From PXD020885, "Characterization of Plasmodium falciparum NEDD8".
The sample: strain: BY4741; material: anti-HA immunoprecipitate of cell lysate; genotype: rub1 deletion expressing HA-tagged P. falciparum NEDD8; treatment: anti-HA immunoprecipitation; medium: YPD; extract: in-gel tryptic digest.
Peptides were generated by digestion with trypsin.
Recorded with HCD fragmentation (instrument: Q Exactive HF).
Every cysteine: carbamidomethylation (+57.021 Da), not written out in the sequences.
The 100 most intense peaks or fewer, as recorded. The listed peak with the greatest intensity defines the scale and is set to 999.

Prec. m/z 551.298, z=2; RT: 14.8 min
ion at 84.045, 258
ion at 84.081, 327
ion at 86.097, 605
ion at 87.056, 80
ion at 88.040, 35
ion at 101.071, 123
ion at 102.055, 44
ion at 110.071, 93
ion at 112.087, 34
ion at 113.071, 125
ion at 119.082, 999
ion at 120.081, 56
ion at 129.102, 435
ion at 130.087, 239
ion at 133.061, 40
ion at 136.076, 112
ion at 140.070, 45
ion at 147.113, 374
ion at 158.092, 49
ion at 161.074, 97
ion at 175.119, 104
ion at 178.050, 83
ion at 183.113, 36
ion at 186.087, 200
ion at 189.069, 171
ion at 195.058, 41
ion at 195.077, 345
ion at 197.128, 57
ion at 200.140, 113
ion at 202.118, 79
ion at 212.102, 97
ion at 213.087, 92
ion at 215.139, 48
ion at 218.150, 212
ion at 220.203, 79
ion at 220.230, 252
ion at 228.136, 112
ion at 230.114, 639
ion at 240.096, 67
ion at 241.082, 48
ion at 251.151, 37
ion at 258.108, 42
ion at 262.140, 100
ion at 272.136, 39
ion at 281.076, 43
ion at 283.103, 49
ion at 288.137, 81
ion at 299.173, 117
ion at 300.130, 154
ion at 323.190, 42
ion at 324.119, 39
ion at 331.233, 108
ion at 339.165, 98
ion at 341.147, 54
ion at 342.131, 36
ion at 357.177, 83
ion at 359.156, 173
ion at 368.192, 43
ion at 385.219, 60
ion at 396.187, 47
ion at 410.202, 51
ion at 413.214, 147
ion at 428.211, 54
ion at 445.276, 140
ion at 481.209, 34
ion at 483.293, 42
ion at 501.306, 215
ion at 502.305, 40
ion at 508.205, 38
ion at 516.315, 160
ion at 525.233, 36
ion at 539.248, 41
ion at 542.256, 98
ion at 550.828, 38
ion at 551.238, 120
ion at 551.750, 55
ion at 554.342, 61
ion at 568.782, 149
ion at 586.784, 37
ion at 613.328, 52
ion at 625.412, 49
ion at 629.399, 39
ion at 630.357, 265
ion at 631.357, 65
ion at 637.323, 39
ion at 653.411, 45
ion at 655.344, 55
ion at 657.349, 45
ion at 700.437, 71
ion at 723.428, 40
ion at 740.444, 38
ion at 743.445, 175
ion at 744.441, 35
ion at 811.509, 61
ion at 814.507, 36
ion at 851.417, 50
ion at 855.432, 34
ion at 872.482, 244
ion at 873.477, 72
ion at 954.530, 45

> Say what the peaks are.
{"230.114": "b2", "86.097": "imm. L/I", "129.102": "y1-H2O", "147.113": "y1", "84.081": "imm. K-NH3", "630.357": "y6", "84.045": "imm. E-H2O", "872.482": "y8", "130.087": "y1-NH3", "218.150": "y2", "743.445": "y7", "359.156": "b3", "516.315": "y5", "300.130": "internal-NAN", "413.214": "internal-INAN", "445.276": "y4", "101.071": "imm. Q", "299.173": "internal-INA", "200.140": "y2-H2O", "331.233": "y3", "339.165": "internal-EIN-H2O", "212.102": "b2-H2O", "213.087": "b2-NH3", "357.177": "internal-EIN", "87.056": "imm. N", "202.118": "a2", "631.357": "y6 M+1", "341.147": "b3-H2O", "428.211": "internal-EINA", "613.328": "y6-NH3", "102.055": "imm. E", "342.131": "b3-NH3"}

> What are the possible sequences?
- TQEINANIAK (0.99)

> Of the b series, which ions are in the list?
b2 and b3.